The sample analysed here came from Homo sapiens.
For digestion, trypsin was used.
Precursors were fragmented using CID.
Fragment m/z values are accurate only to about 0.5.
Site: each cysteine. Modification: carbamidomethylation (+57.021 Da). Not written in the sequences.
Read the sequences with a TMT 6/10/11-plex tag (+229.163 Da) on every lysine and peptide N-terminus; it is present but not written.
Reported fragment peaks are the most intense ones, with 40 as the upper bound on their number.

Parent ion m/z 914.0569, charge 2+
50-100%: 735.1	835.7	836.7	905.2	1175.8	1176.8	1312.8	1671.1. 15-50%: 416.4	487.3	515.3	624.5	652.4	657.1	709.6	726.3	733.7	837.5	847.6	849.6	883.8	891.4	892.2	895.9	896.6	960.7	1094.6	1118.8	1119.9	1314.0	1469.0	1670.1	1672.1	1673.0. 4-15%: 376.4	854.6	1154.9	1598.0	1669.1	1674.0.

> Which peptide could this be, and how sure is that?
EGVHGGTLNKK (99%)

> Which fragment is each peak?
y7+ (1175.8), y10++ (735.1), y8+ (1312.8), precursor-H2O++ (905.2), y7+ M+1 (1176.8), b4+ (652.4), b3+ (515.3), b2+ (416.4), a3+ (487.3), y3+ (847.6), y6+ (1118.8), b9+ (1094.6), y8+ M+1 (1314.0), b5+ (709.6), y2+ (733.7), y6+ M+1 (1119.9), a4+ (624.5), y8++ (657.1), y10+ (1469.0), y4+ (960.7), b7-H2O+ (849.6), y1+ (376.4)

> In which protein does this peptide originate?
Isoform IIb of Profilin-2 (PFN2, P35080-2), residues 117 to 127.

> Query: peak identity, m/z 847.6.
The peak at m/z 847.6 is y3+: the last 3 residues (NKK), charge 1+.